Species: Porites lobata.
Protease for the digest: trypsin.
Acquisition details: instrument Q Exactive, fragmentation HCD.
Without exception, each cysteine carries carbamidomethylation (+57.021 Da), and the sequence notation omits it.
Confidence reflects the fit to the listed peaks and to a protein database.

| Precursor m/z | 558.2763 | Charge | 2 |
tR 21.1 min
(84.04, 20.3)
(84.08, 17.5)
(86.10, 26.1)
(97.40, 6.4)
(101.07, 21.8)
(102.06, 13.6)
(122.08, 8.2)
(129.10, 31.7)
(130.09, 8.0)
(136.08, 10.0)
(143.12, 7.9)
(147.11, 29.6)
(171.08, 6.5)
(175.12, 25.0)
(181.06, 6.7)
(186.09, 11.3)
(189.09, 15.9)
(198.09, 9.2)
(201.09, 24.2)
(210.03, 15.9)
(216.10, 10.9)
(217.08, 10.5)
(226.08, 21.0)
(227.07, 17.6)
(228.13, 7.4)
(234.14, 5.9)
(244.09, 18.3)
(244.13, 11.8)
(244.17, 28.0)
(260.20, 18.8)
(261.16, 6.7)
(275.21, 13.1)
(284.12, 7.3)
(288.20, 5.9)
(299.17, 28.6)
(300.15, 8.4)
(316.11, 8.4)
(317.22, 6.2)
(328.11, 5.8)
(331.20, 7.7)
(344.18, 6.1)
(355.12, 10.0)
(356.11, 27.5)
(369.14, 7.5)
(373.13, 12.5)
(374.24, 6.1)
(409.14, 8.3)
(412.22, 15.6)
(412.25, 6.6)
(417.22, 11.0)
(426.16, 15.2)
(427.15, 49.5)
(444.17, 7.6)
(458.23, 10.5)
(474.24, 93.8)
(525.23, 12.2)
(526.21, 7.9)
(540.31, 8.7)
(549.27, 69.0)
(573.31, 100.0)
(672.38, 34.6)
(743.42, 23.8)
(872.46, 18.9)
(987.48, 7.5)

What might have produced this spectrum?
QDEAVVGGGQR
Posterior probability: 99%

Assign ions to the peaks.
y6 = 573.31; y5 = 474.24; precursor-H2O²⁺ = 549.27; b4-NH3 = 427.15; y7 = 672.38; b3-NH3 = 356.11; y1 = 175.12; EA internal = 201.09; y8 = 743.42; a1 = 101.07; b2-H2O = 226.08; Imm-E-H2O = 84.04; y9 = 872.46; b2 = 244.09; b2-NH3 = 227.07; b4-H2O = 426.16; Imm-E = 102.06; b3 = 373.13; b5-H2O = 525.23; GQ internal = 186.09; y4 = 417.22; a2 = 216.10; b3-H2O = 355.12; DEA internal = 316.11; EAV internal = 300.15; b5-NH3 = 526.21; b4 = 444.17; y10 = 987.48

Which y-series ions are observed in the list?
y1, y4, y5, y6, y7, y8, y9 and y10.

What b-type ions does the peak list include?
b2, b3 and b4.

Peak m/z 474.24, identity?
The annotation at m/z 474.24 is y5, which stands for the last 5 residues (GGGQR), charge 1+.

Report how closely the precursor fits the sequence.
By calculation the m/z is 558.2756, which means an error of +1.2 ppm.